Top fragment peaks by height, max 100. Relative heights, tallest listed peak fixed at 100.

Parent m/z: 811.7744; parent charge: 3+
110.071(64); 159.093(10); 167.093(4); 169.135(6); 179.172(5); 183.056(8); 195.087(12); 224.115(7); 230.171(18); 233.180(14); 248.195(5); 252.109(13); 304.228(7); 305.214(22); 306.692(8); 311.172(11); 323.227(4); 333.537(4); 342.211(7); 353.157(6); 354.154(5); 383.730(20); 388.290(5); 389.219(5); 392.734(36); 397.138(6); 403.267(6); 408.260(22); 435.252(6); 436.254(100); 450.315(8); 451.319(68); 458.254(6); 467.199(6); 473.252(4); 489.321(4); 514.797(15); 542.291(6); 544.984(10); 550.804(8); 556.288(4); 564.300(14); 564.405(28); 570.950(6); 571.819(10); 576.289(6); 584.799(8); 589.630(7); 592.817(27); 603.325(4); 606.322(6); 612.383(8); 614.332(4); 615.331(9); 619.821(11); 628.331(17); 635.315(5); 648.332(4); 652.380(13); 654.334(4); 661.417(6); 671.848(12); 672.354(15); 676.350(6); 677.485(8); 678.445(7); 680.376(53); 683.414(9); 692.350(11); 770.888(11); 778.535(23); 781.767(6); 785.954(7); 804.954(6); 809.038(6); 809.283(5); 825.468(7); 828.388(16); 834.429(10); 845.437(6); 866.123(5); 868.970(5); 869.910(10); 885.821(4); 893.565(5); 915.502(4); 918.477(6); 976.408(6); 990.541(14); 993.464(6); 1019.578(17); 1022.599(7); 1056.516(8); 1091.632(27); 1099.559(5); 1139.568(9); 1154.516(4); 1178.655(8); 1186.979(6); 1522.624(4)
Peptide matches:
  [TMTpro]-MPFPVNHGASS[Dehydrated]EDTLLK[TMTpro]	moderate
  [TMTpro]-MPFPVNHGASSE[Dehydrated]DTLLK[TMTpro]	very weak
The site of the modification is ambiguous.
What each peak is (first sequence): 436.25 -> b1; 451.32 -> y1; 110.07 -> imm. H; 680.38 -> b3; 564.41 -> y2; 592.82 -> b8(2+); 1091.63 -> y7; 778.54 -> y4; 408.26 -> a1; 305.21 -> whole tag; 628.33 -> b9(2+); 828.39 -> b13(2+); 672.35 -> b10(2+) isotope; 990.54 -> b6; 564.30 -> b7(2+); 652.38 -> a3; 252.11 -> internal NH; 671.85 -> b10(2+); 195.09 -> internal HG; 770.89 -> b12(2+); 311.17 -> internal PVN; 619.82 -> b9-NH3(2+); 692.35 -> internal PFPVNH; 869.91 -> b14-H2O(2+); 1178.66 -> y8; 677.49 -> y3; 224.12 -> internal NH-CO; 1022.60 -> y6; 353.16 -> internal HGAS; 576.29 -> internal PVNHGA; 893.57 -> y5; 868.97 -> y14-NH3(2+); 167.09 -> internal HG-CO

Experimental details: The sample is from Homo sapiens. Recorded for this sample: run type: fraction series; material: spinal cord tissue; extract: high-pH reversed-phase peptide fraction; fraction: 06. Digest: trypsin. The instrument in this experiment was Orbitrap Astral; ions were fragmented by HCD.